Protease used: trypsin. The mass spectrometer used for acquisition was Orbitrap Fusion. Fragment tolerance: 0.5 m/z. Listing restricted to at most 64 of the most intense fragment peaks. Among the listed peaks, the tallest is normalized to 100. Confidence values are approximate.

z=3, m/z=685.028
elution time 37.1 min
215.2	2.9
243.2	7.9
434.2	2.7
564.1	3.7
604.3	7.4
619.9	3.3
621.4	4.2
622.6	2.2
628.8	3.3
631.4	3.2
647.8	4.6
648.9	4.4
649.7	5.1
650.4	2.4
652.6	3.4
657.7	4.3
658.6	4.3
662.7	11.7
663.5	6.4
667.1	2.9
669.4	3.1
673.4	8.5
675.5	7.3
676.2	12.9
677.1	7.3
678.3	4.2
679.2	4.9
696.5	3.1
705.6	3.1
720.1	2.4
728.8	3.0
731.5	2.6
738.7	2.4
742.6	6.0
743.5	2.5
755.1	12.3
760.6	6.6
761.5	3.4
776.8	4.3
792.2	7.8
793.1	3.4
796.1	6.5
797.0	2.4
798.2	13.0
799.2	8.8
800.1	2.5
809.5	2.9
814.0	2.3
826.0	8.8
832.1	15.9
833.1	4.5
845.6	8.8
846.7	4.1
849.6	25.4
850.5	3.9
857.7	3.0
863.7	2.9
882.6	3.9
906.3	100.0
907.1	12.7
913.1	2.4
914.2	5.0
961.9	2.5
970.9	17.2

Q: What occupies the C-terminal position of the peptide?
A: K = lysine.

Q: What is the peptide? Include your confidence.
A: IEIDVEVIDHDLLDSVTK - 99%

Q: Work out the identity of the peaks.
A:
906.3,y16^2
849.6,y15^2
970.9,y17^2
662.7,y6
243.2,b2
663.5,y6 M+1
742.6,y13^2
215.2,a2
434.2,y4